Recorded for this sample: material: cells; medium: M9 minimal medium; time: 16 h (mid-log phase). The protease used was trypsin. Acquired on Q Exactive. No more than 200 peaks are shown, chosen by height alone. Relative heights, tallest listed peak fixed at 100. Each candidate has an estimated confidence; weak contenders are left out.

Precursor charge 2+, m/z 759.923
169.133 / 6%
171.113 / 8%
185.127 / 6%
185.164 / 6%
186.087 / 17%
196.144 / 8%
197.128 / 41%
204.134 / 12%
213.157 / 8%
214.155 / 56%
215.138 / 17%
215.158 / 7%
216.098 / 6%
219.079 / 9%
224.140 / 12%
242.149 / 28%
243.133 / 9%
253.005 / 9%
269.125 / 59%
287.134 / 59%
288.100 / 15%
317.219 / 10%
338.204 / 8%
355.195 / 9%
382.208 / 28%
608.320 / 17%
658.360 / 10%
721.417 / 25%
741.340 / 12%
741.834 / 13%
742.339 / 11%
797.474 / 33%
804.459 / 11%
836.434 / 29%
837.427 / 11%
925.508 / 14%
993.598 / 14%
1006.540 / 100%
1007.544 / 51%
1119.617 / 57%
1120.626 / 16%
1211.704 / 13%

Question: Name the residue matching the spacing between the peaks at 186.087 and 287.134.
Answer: Gap: 101.047 | Match: threonine (T) | Residue mass: 101.048

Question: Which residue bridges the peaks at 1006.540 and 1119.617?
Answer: The spacing comes out at 113.077. That corresponds to leucine or isoleucine (L/I), residue mass 113.084.

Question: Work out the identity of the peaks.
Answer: 1006.540 -> y10; 287.134 -> b3; 269.125 -> b3-H2O; 1119.617 -> y11; 1007.544 -> y10 iso1; 197.128 -> TL-H2O internal; 836.434 -> y8; 382.208 -> b4-H2O; 721.417 -> y7; 186.087 -> b2; 608.320 -> y6; 215.138 -> TL internal; 1120.626 -> y11 iso1; 171.113 -> LG internal; 216.098 -> NT internal

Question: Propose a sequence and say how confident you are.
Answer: ANTLLGIDISSTSVK, 0.99

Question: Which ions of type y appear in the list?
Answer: y6, y7, y8, y10 and y11.